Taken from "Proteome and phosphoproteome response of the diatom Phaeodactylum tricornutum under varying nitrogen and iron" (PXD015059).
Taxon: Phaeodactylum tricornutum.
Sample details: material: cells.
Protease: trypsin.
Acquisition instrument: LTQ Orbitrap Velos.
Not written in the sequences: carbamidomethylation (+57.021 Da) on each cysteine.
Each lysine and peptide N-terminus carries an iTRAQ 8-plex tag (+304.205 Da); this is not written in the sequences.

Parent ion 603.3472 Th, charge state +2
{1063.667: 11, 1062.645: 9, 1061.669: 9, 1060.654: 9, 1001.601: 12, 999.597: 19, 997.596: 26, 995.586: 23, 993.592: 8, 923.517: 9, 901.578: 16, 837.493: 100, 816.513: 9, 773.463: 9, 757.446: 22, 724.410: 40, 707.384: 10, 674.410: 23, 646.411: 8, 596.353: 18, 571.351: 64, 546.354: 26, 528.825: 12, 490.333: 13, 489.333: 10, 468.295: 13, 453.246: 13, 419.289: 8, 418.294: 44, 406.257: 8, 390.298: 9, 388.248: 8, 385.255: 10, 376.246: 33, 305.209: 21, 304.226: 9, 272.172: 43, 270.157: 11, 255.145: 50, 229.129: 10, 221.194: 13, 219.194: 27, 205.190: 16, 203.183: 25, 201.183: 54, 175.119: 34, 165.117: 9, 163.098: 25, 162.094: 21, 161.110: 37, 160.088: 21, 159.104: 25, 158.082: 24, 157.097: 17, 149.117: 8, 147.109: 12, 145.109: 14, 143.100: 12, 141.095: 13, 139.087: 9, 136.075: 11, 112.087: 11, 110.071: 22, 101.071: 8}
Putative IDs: {"LQQM[Oxidation]IPR": "almost certain"}
Chemical formula: C45[13C]7H92N15[15N]O14S; Calculated monoisotopic mass: 1204.6905 Da; Share of listed intensity explained: 33%; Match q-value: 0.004
Peak assignments: {"571.351": "precursor-CH4SO++", "255.145": "y2-NH3+", "418.294": "b1+", "272.172": "y2+", "724.410": "y6-CH4SO+", "175.119": "y1+", "546.354": "b2+", "674.410": "b3+", "757.446": "b4-CH4SO+", "596.353": "y5-CH4SO+", "468.295": "y4-CH4SO+", "112.087": "imm(R-NH3)", "385.255": "y3+", "390.298": "a1+", "101.071": "imm(Q)", "646.411": "a3+"}